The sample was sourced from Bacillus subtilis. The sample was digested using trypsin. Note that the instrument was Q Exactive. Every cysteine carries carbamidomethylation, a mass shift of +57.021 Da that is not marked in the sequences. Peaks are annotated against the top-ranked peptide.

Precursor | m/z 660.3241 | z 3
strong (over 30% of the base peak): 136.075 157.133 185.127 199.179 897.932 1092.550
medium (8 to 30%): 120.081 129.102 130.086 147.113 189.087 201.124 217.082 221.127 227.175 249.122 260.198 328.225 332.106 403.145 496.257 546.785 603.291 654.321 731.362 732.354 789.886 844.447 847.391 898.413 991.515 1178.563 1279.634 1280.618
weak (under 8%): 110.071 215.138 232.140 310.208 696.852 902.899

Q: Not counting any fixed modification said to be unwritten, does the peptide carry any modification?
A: Negative.

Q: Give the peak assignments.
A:
| m/z | ion |
|---|---|
| 120.081 | imm F |
| 129.102 | y1-H2O |
| 130.086 | y1-NH3 |
| 136.075 | imm Y |
| 147.113 | y1 |
| 157.133 | a2 |
| 185.127 | b2 |
| 189.087 | TD-CO internal |
| 215.138 | LT internal |
| 217.082 | TD internal |
| 221.127 | TF-CO internal |
| 249.122 | TF internal |
| 260.198 | y2 |
| 332.106 | TDD internal |
| 403.145 | TDDA internal |
| 654.321 | precursor-H2O+++ |
| 696.852 | y11++ |
| 789.886 | y13++ |
| 847.391 | y14++ |
| 897.932 | y15++ |
| 1178.563 | y9 |
| 1279.634 | y10 |

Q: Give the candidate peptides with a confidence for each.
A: ALTDDALTFDKDSYYIK
Certainty: 99%